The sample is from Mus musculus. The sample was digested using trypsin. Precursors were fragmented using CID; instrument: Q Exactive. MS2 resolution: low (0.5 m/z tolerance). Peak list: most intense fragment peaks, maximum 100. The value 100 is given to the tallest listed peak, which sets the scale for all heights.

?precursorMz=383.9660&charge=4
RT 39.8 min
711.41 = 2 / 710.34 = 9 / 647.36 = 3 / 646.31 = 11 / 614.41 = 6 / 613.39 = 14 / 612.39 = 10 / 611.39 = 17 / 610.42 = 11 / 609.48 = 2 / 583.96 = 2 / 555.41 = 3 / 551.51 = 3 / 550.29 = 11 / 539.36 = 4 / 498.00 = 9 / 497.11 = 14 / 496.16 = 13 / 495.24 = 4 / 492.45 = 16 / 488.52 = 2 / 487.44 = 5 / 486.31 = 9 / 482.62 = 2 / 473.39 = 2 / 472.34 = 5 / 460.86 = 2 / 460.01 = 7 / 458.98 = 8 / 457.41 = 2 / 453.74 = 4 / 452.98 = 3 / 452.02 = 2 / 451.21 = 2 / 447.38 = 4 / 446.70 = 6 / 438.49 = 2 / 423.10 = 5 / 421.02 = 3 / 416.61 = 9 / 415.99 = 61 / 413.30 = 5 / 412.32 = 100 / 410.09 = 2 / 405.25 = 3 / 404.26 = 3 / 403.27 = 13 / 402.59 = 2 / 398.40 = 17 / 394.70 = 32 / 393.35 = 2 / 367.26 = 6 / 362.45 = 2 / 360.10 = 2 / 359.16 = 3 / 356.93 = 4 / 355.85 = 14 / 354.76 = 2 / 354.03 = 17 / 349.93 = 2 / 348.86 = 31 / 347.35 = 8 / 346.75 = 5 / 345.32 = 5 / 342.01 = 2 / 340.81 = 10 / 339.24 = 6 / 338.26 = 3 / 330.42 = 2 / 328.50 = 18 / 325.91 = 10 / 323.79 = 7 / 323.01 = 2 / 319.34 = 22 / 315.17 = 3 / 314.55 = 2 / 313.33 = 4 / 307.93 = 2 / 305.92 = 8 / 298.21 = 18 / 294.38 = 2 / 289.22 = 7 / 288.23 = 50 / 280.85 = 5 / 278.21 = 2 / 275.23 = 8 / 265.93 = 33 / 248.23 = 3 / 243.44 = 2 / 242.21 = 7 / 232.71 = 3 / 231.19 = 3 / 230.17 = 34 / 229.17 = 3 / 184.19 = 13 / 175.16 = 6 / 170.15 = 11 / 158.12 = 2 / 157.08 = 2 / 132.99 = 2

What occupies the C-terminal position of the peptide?
Arginine, i.e. R.

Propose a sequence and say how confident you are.
1. (tmt)-HK(tmt)VC(cam)M(ox)DLR - 0.99

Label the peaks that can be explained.
412.32 = b3++, 415.99 = b6+++, 288.23 = y2, 492.45 = b4++, 355.85 = y5++, 184.19 = b1++, 403.27 = y3, 550.29 = y4, 710.34 = y5, 367.26 = b1, 175.16 = y1, 404.26 = y3 M+1, 711.41 = y5 M+1